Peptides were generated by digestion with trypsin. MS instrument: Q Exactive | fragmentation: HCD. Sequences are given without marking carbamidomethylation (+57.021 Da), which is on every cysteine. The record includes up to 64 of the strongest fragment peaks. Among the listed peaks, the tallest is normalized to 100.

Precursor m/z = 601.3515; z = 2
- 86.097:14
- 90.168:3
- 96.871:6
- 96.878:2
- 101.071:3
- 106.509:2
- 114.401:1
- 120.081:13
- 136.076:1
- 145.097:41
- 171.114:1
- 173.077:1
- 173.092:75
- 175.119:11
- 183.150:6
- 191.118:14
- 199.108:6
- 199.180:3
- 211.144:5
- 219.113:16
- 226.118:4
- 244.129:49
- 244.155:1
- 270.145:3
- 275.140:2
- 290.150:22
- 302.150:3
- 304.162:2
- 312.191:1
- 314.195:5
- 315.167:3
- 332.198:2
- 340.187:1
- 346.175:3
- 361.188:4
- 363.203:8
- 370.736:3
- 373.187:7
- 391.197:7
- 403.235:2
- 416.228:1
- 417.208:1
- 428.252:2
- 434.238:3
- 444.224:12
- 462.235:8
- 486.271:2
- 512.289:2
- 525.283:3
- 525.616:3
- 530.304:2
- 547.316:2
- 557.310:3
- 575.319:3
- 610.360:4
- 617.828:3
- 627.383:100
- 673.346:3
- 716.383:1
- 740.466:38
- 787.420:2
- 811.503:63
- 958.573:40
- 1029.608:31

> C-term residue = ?
Arginine (R).

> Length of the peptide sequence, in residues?
11 residues long.

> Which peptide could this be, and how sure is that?
TAAFALPLLER (confident)

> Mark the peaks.
imm. L/I	86.097
imm. F	120.081
a2	145.097
b2	173.092
y1	175.119
internal LP-28	183.150
internal AF-28	191.118
internal LP	211.144
internal AF	219.113
b3-18	226.118
b3	244.129
internal AAF	290.150
y2	304.162
y5(2+)	314.195
internal FAL	332.198
internal AAFA	361.188
a4	363.203
y6(2+)	370.736
b4-18	373.187
b4	391.197
internal AFAL	403.235
a5	434.238
b5-18	444.224
b5	462.235
b6-18	557.310
b6	575.319
y5-17	610.360
y5	627.383
y6	740.466
y7	811.503
y8	958.573
y9	1029.608

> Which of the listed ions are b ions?
b2, b3, b4, b5 and b6.

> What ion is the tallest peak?
m/z 627.383: y5, the last 5 residues (PLLER), charge 1+.

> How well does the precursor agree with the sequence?
The mass error is +1.5 ppm, as the calculated m/z is 601.3506.